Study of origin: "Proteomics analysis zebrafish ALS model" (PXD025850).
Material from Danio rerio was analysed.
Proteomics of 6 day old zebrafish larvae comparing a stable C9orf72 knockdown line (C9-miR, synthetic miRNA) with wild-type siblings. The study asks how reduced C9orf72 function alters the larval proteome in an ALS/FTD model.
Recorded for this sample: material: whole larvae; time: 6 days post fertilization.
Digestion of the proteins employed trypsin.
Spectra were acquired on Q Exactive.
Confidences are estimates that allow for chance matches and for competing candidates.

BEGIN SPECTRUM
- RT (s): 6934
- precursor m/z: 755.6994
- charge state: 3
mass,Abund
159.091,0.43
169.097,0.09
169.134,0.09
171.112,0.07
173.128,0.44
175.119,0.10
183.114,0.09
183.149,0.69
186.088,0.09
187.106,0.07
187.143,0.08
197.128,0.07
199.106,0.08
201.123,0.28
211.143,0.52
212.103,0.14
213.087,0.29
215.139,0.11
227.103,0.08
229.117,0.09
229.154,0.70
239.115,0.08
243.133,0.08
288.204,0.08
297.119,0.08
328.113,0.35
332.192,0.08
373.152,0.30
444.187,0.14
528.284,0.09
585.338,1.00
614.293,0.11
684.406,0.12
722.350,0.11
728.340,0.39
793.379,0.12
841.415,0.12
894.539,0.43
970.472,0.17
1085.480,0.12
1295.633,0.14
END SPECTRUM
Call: HTFDLNLEPIYEAFNENAK [99%]
Modifications: none; Molecular formula: C103H149N25O33; Explained intensity: 20%; Bonds covered: 9 of 18; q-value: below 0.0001; Protein match: Apolipoprotein B-100 (apoba, A0A8N7T7N7); Position in protein: 3124-3142; Order not fixed by the main ion series: H1-T2, F3-L5, P9-I10, Y11-E12, F14-E16, N17-K19
Identified fragments:
201.123 y2-NH3
239.115 b2
332.192 y3
614.293 b5
722.350 y6
728.340 b6
793.379 y7
841.415 b7
970.472 b8
1085.480 y9
1295.633 y11